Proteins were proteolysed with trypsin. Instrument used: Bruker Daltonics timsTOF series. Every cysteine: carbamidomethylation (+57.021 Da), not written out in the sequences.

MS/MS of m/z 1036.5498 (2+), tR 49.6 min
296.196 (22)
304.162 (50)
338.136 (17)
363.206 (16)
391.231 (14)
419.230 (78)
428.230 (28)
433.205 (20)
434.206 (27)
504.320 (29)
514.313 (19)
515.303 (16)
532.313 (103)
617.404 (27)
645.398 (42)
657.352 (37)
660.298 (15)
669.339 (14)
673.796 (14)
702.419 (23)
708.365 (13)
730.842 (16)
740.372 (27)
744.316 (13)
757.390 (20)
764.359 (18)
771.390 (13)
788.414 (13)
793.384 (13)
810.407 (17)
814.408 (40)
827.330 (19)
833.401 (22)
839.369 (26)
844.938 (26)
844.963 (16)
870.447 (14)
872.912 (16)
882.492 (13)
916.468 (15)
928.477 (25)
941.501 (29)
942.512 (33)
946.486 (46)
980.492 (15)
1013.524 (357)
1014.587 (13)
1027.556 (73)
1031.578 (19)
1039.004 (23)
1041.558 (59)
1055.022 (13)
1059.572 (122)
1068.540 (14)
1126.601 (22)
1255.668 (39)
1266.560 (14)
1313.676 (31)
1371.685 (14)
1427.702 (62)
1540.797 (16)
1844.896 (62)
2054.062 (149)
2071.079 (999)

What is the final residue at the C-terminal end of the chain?
Arginine (R).

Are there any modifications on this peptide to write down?
The answer is no.

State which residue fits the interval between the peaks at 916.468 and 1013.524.
Here the gap is 97.056, a match for proline (P) with its residue mass of 97.053.

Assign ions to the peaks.
304.162: y2 +ER, 433.205: y3 +E, 788.414: y6 +EIL, 916.468: y7 +Q, 1013.524: y8 +P, 1126.601: y9 +I, 1427.702: y12 +GDE, 1540.797: y13 +I, 532.313: b5, 645.398: b6 +I, 702.419: b7 +G, 946.486: b9 +DE, 1059.572: b10 +I, 771.390: y6-NH3, 296.196: b3-H2O, 928.477: b9-H2O, 1041.558: b10-H2O, 504.320: a5, 617.404: a6, 1031.578: a10, 419.230: internal LSAF

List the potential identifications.
  ILSAFIGDEIPQEILEER - secure, 99%

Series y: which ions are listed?
y2, y3, y6, y7, y8, y9, y12 and y13.

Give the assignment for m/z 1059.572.
You are looking at b10 at m/z 1059.572, which corresponds to the first 10 residues (ILSAFIGDEI), charge 1+.